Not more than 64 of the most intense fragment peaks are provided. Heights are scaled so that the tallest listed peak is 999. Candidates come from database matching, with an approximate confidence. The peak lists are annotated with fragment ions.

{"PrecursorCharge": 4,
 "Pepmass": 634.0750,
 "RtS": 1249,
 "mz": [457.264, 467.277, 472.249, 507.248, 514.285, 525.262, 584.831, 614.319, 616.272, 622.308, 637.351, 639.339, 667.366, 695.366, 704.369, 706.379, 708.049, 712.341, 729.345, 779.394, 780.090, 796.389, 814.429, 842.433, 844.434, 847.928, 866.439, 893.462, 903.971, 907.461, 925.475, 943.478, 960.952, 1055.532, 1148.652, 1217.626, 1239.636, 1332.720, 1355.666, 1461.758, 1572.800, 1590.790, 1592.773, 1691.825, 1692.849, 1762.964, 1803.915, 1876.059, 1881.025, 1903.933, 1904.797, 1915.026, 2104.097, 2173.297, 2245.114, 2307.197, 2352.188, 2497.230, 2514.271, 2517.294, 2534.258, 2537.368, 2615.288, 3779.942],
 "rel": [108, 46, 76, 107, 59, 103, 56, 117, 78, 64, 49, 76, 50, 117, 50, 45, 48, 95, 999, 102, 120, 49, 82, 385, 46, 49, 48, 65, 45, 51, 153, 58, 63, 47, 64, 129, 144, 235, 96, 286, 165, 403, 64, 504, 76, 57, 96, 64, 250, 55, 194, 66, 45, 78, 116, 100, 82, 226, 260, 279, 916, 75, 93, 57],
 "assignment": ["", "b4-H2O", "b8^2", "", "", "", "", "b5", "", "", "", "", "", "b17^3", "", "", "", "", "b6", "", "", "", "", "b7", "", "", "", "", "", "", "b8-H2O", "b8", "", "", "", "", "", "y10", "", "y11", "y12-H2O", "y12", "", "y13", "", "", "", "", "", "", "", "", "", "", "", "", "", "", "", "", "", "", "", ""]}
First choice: IRNTEDLTEEWLREKLGFFH
P(correct): 90%
Alternatives: none close
PTMs: none
Calculated mass: 2532.2761 Da
Error: -2.1 ppm
From protein: Glia maturation factor beta (Gmfb, Q9CQI3)
Location: 123-142
Protein's organism: Mus musculus
Residues whose order the peaks leave open: I1-E5, W11-G17, F18-H20

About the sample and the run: The origin of the sample is Mus musculus. No protease step here; the peptides were measured undigested. These spectra were measured on timsTOF Pro.